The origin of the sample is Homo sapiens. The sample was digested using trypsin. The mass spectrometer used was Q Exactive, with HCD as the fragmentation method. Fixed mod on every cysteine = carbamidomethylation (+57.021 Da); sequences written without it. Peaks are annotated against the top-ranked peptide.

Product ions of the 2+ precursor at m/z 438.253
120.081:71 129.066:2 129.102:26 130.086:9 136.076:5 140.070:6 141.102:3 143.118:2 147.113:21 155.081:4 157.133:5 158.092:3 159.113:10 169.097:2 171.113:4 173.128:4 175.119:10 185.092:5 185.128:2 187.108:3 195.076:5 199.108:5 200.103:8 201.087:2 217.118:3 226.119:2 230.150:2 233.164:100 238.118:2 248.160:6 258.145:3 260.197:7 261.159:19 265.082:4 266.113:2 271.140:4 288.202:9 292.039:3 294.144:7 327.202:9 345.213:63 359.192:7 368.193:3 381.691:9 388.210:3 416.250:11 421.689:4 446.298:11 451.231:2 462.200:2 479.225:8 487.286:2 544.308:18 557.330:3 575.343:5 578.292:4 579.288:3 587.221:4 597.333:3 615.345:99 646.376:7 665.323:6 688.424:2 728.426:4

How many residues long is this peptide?
It has 9 residues.

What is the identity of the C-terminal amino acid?
K (lysine).

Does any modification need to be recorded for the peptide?
No modification to report.

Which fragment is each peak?
a2 at 233.164; y7 at 615.345; Imm-F at 120.081; y3 at 345.213; y1-H2O at 129.102; y1 at 147.113; b2 at 261.159; y6 at 544.308; y4 at 416.250; y1-NH3 at 130.086; y3-H2O at 327.202; int(AGA) at 200.103; y2 at 248.160; int(PT) at 199.108; int(IA-CO) at 157.133; int(AGAA) at 271.140; y8 at 728.426; int(PT-CO) at 171.113; y7-H2O at 597.333; int(AP-CO) at 141.102; y5 at 487.286; int(AG) at 129.066; int(IA) at 185.128; y2-H2O at 230.150; int(AP) at 169.097

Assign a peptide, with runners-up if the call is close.
FIAGAAPTK [very strong]

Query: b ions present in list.
b2.

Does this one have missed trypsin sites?
No, none.

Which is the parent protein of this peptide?
Apolipoprotein M (APOM, O95445), residues 49 to 57.